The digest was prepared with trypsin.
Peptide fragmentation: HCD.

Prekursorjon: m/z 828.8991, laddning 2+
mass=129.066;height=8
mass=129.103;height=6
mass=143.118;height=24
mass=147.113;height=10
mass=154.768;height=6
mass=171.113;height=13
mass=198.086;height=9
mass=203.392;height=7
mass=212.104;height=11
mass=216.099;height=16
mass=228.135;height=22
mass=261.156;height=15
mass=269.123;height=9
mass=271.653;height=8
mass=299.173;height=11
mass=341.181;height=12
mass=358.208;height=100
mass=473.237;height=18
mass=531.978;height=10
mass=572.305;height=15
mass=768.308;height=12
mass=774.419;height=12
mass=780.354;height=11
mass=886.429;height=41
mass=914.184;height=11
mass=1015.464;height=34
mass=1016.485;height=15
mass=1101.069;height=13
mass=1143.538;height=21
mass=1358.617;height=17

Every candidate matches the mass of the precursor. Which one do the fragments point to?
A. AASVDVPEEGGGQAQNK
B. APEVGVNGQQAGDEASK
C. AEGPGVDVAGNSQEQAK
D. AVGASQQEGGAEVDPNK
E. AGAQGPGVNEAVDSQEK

Candidate D.

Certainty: 99%
Identified fragments: GA internal 129.066 | y1-H2O 129.103 | a2 143.118 | y1 147.113 | b2 171.113 | SQ-H2O internal 198.086 | PN internal 212.104 | SQ internal 216.099 | b3 228.135 | y2 261.156 | b4 299.173 | y3-NH3 341.181 | y3 358.208 | y4 473.237 | y5 572.305 | y9 886.429 | y10 1015.464 | y11 1143.538 | y13 1358.617